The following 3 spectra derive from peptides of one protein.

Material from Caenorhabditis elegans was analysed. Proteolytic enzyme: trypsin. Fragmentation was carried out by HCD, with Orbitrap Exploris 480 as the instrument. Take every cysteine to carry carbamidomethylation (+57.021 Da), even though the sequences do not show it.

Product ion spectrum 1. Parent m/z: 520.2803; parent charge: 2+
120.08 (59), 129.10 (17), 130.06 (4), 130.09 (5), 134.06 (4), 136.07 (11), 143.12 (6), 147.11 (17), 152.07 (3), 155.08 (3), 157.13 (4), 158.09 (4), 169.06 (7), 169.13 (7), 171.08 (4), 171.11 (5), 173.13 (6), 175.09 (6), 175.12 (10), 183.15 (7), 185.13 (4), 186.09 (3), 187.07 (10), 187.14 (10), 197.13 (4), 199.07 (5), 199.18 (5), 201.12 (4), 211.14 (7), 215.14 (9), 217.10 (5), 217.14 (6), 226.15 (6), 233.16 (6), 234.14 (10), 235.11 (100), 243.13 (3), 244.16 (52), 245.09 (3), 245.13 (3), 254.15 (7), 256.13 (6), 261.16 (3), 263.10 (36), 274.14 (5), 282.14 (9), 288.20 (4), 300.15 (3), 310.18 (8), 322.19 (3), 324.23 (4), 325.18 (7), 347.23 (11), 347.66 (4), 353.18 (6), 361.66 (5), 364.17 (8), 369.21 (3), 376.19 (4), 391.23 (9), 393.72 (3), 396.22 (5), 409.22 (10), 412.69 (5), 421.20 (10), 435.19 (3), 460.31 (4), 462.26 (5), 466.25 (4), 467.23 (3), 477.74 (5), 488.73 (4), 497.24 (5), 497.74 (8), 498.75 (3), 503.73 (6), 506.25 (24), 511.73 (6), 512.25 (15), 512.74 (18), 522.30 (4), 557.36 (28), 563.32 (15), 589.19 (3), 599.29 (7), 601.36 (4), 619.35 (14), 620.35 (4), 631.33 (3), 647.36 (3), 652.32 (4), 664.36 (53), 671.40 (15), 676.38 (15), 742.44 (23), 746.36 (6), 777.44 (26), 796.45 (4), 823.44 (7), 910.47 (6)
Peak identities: y1 +K (147.11), y2 +P (244.16), y3 +F (391.23), y4 +A (462.26), y5 +T (563.32), y6 +T (664.36), y7 +I (777.44), b2 +DF (263.10), b3 +I (376.19), y1-H2O (129.10), y1-NH3 (130.09), y2-H2O (226.15), b2-H2O (245.09), a2 (235.11), int TTA-H2O (256.13), int TTA (274.14), imm F (120.08)
Proposed peptide: DFITTAFPK
Confidence: fairly confident, 90%

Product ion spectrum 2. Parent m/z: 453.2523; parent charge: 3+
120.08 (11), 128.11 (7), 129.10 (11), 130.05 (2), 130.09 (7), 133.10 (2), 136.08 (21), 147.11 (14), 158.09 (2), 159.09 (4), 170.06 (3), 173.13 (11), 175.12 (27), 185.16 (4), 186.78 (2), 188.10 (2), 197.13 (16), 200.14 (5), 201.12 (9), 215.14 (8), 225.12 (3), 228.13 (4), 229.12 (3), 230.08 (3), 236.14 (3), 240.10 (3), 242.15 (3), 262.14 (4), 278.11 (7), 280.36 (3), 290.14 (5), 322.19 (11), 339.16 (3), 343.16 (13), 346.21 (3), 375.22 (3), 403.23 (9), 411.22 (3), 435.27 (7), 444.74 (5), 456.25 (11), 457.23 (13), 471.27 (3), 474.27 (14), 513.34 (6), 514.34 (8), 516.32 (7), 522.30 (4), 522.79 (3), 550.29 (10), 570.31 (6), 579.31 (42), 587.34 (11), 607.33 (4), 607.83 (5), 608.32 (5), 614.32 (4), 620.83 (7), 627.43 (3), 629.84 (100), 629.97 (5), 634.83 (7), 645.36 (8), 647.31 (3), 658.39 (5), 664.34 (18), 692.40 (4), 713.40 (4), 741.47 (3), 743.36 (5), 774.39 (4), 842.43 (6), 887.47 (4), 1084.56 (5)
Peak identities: y1 +R (175.12), y2 +D (290.14), y3 +L (403.23), y4 +L (516.32), y5 +E (645.36), y6 +E (774.39), y7 +I (887.47), y8++ +R (522.30), y9++ +N (579.31), y10++ +T (629.84), b2 +VT (201.12), b4 +NR (471.27), b4++ (236.14), b6 +IE (713.40), b7 +E (842.43), y1-NH3 (158.09), y9-H2O++ (570.31), y10-H2O++ (620.83), a2 (173.13), int LD (229.12)
Proposed peptide: VTNRIEELLDR
Confidence: confident, 99%

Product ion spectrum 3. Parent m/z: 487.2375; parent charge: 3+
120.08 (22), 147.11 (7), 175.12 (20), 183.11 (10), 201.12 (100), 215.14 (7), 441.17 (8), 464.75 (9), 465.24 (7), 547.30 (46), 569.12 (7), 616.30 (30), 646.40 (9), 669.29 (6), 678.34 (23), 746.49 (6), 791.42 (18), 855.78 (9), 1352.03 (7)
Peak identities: y1 +R (175.12), y4 +PFQ (547.30), y5 +M (678.34), y6 +L (791.42), y7++ +H (464.75), y10++ +STD (616.30), b6 (669.29), a2 (201.12), int STDH (441.17), imm F (120.08)
Proposed peptide: DLSTDHLMPFQR
Confidence: confident, 99%

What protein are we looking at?
RNA-directed RNA polymerase (ego-1, G5EBQ3).